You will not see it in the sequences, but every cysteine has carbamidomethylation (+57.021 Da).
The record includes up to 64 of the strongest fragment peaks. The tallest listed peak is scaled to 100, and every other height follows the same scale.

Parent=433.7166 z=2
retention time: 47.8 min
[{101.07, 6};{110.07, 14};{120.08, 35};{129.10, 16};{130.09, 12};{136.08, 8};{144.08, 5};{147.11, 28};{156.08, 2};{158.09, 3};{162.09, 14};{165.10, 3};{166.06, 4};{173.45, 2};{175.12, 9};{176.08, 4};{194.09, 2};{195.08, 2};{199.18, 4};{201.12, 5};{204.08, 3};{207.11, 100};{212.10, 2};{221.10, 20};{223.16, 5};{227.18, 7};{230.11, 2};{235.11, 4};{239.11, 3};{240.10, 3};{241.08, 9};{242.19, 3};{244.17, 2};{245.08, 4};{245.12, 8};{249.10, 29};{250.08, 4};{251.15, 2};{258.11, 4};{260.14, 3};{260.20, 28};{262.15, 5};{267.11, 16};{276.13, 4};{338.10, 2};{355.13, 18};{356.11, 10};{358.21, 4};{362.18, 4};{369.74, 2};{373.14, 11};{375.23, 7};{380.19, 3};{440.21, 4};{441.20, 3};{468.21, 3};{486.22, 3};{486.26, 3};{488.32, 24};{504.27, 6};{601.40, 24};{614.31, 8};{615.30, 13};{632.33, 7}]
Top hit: SFQEDIK
Match confidence: high
Other candidates: none
PTMs: none | Elemental formula: C38H59N9O14 | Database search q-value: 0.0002 | Observed mass: 865.419 Da | Residues whose order the peaks leave open: S1-F2
Fragment assignments: 101.07 [imm(Q)], 120.08 [imm(F)], 129.10 [y(1)-H2O], 130.09 [y(1)-NH3], 147.11 [y(1)], 207.11 [a(2)], 230.11 [internal-QE-CO], 235.11 [b(2)], 240.10 [internal-QE-H2O], 242.19 [y(2)-H2O], 245.08 [internal-ED], 258.11 [internal-QE], 260.20 [y(2)], 276.13 [internal-FQ], 355.13 [internal-QED-H2O], 373.14 [internal-QED], 375.23 [y(3)], 486.22 [internal-QEDI], 486.26 [y(4)-H2O], 504.27 [y(4)], 614.31 [y(5)-H2O], 615.30 [y(5)-NH3], 632.33 [y(5)]

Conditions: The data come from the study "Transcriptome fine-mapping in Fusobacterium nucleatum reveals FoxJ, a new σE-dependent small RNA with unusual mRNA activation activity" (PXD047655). Sample organism: Fusobacterium nucleatum subsp. nucleatum ATCC 23726. Experimental condition: strain: ATCC 23726; material: cells; genome: NZ_CP028109.1. The peptides result from digestion with trypsin. Spectra were acquired by HCD fragmentation; the instrument was Orbitrap Fusion.